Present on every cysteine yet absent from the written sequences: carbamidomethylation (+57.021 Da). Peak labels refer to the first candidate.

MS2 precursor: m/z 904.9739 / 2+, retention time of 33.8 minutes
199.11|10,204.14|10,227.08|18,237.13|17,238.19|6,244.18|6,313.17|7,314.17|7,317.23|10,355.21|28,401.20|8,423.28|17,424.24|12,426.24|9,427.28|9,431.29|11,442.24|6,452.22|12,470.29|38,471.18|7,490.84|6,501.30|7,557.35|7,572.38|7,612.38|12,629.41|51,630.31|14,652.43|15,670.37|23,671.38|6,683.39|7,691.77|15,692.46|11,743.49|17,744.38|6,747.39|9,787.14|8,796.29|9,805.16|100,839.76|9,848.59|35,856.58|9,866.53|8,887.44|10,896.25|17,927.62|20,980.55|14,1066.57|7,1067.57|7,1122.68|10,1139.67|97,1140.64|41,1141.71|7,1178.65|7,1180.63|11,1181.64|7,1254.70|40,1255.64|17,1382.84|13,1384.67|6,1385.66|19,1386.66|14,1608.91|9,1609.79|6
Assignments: 204.14 = y2; 317.23 = y3; 431.29 = y4; 629.41 = y6; 743.49 = y7; 856.58 = y8; 927.62 = y9; 1139.67 = y11; 1254.70 = y12; 1382.84 = y13; 1608.91 = y15; 805.16 = y15(2+); 848.59 = y16(2+); 427.28 = b4; 670.37 = b6; 1066.57 = b10; 1180.63 = b11; 612.38 = y6-NH3; 1122.68 = y11-NH3; 652.43 = b6-H2O; 896.25 = p-H2O(2+); 630.31 = y6 13C; 671.38 = b6 13C; 744.38 = y7 13C; 1140.64 = y11 13C; 1181.64 = b11 13C; 1255.64 = y12 13C; 1609.79 = y15 13C
Candidate peptides:
1) LSPEKDPDALNPTNLGK, probability 0.99
Modifications: none | Mass error: +0.9 ppm | Intensity explained: 61% | Backbone bonds with an ion: 12 of 16 | Specificity: one end was not made by the enzyme | Order taken from the database: P3-E4, P7-D8, P12-T13, G16-K17

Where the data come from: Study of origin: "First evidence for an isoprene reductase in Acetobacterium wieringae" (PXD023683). Conditions of this sample: organism: enrichment culture (Acetobacterium wieringae and Comamonas sp.); material: cells; medium: H2/bicarbonate minimal medium; treatment: isoprene; time: 10 days. The digest was prepared with trypsin. The measurements used Orbitrap Fusion Lumos as the mass spectrometer and HCD for fragmentation. Fragment tolerance: 0.5 m/z.